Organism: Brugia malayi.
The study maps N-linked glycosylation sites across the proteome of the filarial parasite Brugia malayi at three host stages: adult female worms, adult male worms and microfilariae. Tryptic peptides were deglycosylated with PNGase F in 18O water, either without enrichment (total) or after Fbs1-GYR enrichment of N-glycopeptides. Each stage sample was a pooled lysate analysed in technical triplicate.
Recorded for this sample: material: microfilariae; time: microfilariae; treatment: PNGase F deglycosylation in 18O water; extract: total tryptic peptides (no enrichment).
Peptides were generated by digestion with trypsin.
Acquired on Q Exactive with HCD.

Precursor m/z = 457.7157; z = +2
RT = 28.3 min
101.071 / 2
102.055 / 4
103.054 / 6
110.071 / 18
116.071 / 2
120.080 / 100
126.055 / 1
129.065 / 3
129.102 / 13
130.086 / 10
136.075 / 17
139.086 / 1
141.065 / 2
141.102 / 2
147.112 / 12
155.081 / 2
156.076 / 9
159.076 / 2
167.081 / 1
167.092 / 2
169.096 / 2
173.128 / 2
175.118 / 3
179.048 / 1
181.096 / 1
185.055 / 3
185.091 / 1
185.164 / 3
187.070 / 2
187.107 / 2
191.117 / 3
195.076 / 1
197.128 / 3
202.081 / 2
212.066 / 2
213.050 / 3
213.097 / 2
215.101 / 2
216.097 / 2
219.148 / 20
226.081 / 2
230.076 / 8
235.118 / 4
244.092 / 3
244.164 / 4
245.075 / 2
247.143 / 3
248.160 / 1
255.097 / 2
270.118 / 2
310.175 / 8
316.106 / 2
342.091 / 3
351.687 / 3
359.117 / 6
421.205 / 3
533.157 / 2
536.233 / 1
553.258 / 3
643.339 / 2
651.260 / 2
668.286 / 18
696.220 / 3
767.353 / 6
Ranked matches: {"FVDNEYK": 0.98}
Molecular formula: C42H59N9O14; Theoretical neutral mass: 913.4181 Da; Error: -1.4 ppm; Bonds covered: 5 of 6; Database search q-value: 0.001; Order taken from the database: N4-E5
Assignments: 102.06 (E immonium), 120.08 (F immonium), 129.10 (y1-H2O), 130.09 (y1-NH3), 136.08 (Y immonium), 147.11 (y1), 187.11 (VD-CO internal), 202.08 (DN-CO internal), 215.10 (VD internal), 216.10 (NE-CO internal), 219.15 (a2), 226.08 (NE-H2O internal), 230.08 (DN internal), 244.09 (NE internal), 247.14 (b2), 310.18 (y2), 359.12 (DNE internal), 421.21 (y3-H2O), 536.23 (y4-NH3), 553.26 (y4), 651.26 (y5-NH3), 668.29 (y5), 767.35 (y6)